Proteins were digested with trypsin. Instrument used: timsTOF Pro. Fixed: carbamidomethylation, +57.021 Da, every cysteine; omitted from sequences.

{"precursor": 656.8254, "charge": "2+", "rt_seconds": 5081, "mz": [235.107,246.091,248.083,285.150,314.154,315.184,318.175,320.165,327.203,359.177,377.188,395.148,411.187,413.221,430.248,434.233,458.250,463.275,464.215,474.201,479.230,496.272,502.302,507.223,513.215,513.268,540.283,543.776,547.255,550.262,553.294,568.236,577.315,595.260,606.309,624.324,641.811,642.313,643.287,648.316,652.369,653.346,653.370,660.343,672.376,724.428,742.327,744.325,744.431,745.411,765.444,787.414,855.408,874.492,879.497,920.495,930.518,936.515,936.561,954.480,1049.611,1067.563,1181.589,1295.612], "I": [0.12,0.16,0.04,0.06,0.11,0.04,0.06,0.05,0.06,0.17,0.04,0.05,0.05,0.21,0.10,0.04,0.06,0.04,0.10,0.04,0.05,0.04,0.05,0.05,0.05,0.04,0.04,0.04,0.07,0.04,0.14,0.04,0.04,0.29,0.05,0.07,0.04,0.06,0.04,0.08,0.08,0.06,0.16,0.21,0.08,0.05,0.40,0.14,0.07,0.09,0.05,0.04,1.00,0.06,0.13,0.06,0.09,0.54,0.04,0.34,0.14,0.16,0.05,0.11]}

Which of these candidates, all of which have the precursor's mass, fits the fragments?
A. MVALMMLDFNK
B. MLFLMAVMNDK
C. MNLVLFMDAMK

Candidate C. Tally of matched b and y ions: 1 for A, 2 for B and 10 for C.

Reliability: very strong
Fragment matches: 855.408 -> y7; 742.327 -> y6; 954.480 -> y8; 595.260 -> y5; 359.177 -> b3; 1067.563 -> y9; 246.091 -> b2; 464.215 -> y4; 430.248 -> a4; 648.316 -> p-NH3++; 458.250 -> b4; 327.203 -> int NLV; 1181.589 -> y10